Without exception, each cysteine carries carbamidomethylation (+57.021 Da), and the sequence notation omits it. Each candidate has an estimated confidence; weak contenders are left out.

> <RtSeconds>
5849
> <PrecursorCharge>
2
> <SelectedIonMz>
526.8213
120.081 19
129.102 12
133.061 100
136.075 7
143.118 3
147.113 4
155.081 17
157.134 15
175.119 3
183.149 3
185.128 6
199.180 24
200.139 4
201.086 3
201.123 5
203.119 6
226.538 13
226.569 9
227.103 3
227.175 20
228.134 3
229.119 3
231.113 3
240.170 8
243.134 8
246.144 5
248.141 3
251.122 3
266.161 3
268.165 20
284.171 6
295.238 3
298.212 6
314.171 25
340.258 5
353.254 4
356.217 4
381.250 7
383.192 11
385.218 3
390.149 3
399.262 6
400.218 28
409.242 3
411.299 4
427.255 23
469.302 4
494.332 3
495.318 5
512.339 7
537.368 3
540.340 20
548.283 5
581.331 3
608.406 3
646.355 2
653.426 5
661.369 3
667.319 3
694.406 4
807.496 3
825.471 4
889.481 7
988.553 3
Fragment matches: 133.061 = y1 +N, 246.144 = y2 +I, 400.218 = y4 +PG, 227.175 = b2 +LI, 340.258 = b3 +L, 469.302 = b4 +E, 540.340 = b5 +A, 653.426 = b6 +L, 807.496 = b8 +PG, 228.134 = y2-H2O, 229.119 = y2-NH3, 383.192 = y4-NH3, 199.180 = a2, 155.081 = int(PG), 157.134 = int(AL-CO), 185.128 = int(AL), 201.086 = int(EA), 243.134 = int(LE), 268.165 = int(LPG), 314.171 = int(LEA), 356.217 = int(ILE), 381.250 = int(LPGI), 427.255 = int(ILEA)
Best candidate: LILEALPGIN
Certainty: near certain
Other candidates: none in contention
Precursor error: +0.3 ppm
Explained intensity: 64%
Bonds covered: 7 of 9
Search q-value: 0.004
Neutral mass: 1051.628 Da
Peptide ends: one end was not made by the enzyme

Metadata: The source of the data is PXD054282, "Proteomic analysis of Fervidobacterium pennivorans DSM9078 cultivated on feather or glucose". Sampled organism(s): Fervidobacterium pennivorans DSM 9078. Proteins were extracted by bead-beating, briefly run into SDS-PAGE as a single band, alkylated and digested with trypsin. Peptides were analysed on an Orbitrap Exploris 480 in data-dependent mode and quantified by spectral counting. The sample: strain: DSM 9078; genome: CP003260. Digestion protease: trypsin. Instrument for these spectra: Orbitrap Exploris 480.